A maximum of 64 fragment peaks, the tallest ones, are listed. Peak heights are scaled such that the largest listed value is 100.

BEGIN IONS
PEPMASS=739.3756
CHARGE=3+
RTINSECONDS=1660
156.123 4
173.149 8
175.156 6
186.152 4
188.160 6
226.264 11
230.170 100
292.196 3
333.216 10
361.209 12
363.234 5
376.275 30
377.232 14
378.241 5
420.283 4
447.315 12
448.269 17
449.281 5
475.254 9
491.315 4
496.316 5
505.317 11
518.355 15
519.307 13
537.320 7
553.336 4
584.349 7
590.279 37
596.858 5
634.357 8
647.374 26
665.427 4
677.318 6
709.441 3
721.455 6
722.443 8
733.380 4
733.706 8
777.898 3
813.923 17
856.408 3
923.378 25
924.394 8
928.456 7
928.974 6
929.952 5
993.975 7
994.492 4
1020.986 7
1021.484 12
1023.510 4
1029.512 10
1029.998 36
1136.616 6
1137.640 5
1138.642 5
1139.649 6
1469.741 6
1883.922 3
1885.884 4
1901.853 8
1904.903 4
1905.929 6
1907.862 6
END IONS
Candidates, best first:
- (tmt)-MNDSMDTSNK(tmt)EEK(tmt) (confidence 0.99)
Elemental formula: C82[13C]12H157N20[15N]3O33S2
Monoisotopic mass: 2215.1069 Da
Explained intensity: 50%
Bond coverage: 11 of 12
Protein's organism: Homo sapiens
Precursor neutral mass: 2215.105 Da
Stretches of unproven order: M5-D6
Annotated peaks: 230.170 cleaved tag, 333.216 a1+, 361.209 b1+, 376.275 y1+, 475.254 b2+, 496.316 y4++, 505.317 y2+, 553.336 y5++, 590.279 b3+, 596.858 y6++, 634.357 y3+, 647.374 y7++, 677.318 b4+, 733.380 parent-H2O+++, 733.706 parent-NH3+++, 813.923 y10++, 856.408 b11++, 923.378 b6+, 928.456 y12++

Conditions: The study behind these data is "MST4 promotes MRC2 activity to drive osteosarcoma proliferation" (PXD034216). This sample is of Homo sapiens origin. The sample: strain: SaOS-2; material: osteosarcoma cells; tmt mix: MST4 overexpression and empty vector control, three replicates each. The proteins underwent trypsin digestion. The instrument in this experiment was Orbitrap Fusion; ions were fragmented by HCD.